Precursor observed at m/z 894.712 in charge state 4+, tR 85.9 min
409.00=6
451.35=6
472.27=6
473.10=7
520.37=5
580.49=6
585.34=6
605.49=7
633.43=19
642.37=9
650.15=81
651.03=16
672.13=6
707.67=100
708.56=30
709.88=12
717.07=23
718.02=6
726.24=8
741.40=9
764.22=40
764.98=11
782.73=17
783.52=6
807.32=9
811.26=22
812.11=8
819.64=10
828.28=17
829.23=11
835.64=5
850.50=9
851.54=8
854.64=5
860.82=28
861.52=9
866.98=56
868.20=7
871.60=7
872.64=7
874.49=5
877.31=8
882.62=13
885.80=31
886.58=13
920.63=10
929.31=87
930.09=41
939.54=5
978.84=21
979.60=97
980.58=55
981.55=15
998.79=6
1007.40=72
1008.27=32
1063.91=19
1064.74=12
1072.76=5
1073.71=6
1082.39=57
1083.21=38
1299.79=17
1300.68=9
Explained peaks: y1 +K(tmtpro) 451.35; y2 +E 580.49; y4++ +HV 409.00; y9++ 650.15; y10++ +D 707.67; y11++ +L 764.22; y13++ +DQ 885.80; y14++ +S 929.31; y15++ +V 978.84; y16++ +G 1007.40; y17++ +I 1063.91; b5 850.50; b6 +E 979.60; b18++ 1082.39; y12++ or y21-H2O+++ 828.28; b6 isotope 980.58
Proposed sequence: (tmtpro)-EITTTEPGSTEIGVSDQLDPQEGAHVEK(tmtpro) (0.99)
Molecular formula: C140[13C]14H249N35[15N]4O57
Intensity explained: 53%
Observed mass: 3574.819 Da
Order taken from the database: E1-T5, P7-E11, D16-Q17, P20-A24, H25-V26

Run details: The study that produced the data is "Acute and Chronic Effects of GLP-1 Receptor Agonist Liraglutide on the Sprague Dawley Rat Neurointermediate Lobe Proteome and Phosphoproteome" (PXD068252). Source organism: Rattus norvegicus. Sample details: material: neurointermediate lobe of pituitary; strain: Sprague Dawley; fraction: 10. The protein sample was treated with trypsin for digestion. How were the spectra acquired? On Orbitrap Fusion Lumos, using CID. The fragment scans are low resolution (about ±0.5 m/z).